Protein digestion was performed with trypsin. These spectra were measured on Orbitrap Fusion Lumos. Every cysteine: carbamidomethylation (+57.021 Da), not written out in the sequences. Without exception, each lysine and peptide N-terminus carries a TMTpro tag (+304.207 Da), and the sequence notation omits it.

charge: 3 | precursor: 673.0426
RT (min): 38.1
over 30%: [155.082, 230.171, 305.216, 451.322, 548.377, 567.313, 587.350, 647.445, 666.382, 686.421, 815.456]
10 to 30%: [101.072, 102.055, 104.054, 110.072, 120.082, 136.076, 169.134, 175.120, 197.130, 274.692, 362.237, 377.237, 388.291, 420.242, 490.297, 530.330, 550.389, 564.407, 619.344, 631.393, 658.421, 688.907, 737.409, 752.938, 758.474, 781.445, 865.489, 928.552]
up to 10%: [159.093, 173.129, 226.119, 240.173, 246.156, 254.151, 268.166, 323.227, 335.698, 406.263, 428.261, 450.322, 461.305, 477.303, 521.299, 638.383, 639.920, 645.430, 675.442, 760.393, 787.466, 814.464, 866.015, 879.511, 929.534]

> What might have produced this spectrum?
DFVAQNNTMQIK, probability 0.99

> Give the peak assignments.
101.072: Q immonium; 104.054: M immonium; 120.082: F immonium; 305.216: cleaved tag; 420.242: b1; 451.322: y1; 564.407: y2; 567.313: b2; 638.383: a3; 666.382: b3; 675.442: y3-17

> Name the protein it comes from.
Protein VAC14 homolog (Vac14, Q80WQ2), residues 39 to 50.

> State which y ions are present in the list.
y1 and y2.

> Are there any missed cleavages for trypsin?
Count: 0.

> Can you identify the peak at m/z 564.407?
m/z 564.407 is labelled y2, which refers to the last 2 residues (IK), charge 1+.